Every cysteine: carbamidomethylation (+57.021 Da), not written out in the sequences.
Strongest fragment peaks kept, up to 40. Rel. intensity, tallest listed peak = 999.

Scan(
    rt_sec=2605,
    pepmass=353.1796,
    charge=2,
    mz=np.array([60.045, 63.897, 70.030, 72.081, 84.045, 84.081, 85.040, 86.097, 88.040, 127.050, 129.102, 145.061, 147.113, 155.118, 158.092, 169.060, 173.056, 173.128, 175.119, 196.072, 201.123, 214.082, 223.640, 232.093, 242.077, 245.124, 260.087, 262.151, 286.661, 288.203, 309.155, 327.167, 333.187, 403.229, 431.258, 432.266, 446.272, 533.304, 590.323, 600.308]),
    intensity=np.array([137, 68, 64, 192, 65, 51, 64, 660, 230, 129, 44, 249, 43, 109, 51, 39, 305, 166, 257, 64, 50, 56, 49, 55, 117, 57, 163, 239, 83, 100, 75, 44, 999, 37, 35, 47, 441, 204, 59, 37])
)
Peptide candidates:
#1 DGSLASR, probability 98%
PTMs: none; Calculated monoisotopic mass: 704.3453 Da; Precursor error: -0.9 ppm; Intensity explained: 77%; Bonds covered: 6 of 6; Measured neutral mass: 704.345 Da; Residues whose order the peaks leave open: none
Annotated peaks: 60.045 imm(S), 86.097 imm(L/I), 88.040 a(1), 145.061 a(2), 158.092 y(1)-NH3, 173.056 b(2), 173.128 SL-CO internal, 175.119 y(1), 201.123 SL internal, 223.640 y(4)^2, 232.093 a(3), 242.077 b(3)-H2O, 245.124 y(2)-NH3, 260.087 b(3), 262.151 y(2), 286.661 y(6)-H2O^2, 333.187 y(3), 446.272 y(4), 533.304 y(5), 590.323 y(6)

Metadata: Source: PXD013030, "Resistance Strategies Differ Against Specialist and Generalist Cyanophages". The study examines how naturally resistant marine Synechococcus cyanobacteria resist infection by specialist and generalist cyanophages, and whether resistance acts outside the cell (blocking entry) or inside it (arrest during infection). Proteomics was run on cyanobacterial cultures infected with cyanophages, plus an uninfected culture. The enzyme used for digestion was trypsin. MS instrument: Q Exactive | fragmentation: HCD.